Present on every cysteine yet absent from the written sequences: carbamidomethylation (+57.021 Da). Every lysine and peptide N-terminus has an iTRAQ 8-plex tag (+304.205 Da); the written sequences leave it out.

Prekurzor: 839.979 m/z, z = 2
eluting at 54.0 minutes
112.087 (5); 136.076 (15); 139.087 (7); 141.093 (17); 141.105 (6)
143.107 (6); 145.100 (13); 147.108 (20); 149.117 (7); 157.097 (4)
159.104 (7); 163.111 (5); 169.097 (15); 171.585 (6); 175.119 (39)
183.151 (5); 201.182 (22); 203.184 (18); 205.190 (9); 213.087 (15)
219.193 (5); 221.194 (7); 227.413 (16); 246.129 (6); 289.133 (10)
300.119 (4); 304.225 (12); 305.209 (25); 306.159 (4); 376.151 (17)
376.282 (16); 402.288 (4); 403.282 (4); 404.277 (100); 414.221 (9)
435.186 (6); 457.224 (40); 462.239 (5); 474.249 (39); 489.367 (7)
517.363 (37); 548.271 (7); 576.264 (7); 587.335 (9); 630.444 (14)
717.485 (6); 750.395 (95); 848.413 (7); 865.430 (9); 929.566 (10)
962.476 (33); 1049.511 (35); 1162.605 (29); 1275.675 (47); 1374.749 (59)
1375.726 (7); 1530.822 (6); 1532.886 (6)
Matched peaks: y1 at 175.119, y2 at 306.159, y4 at 474.249, y5 at 587.335, y6 at 750.395, y7 at 865.430, y8 at 962.476, y9 at 1049.511, y10 at 1162.605, y11 at 1275.675, b1 at 404.277, b2 at 517.363, b3 at 630.444, b4 at 717.485, b6 at 929.566, y2-NH3 at 289.133, y4-NH3 at 457.224, y7-NH3 at 848.413, a1 at 376.282, a2 at 489.367, internal PA at 169.097, internal PD at 213.087, internal SPD at 300.119, internal PDY at 376.151, immonium R-NH3 at 112.087, immonium Y at 136.076
Candidate peptides: {"VLLSPDYLPAMR": "firm"}
Modified residues: only the fixed ones
Formula: C70[13C]7H127N18[15N]O20S
Calculated mass: 1677.9431 Da
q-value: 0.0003
Protein: HECT-type E3 ubiquitin transferase (HUWE1, A0A452FFI7)
Position in protein: 623-634
Precursor neutral mass: 1677.943 Da

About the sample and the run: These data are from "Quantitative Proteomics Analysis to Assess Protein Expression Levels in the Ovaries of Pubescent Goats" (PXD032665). Organism(s): Capra hircus. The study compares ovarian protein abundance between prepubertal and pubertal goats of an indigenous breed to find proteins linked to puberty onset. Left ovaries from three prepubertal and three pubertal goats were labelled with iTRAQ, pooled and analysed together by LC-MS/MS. Sample details: strain: Anhui white goat; material: ovary; itraq mix: prepubertal and pubertal ovaries. Peptides were generated by digestion with trypsin. The instrument in this experiment was Q Exactive HF.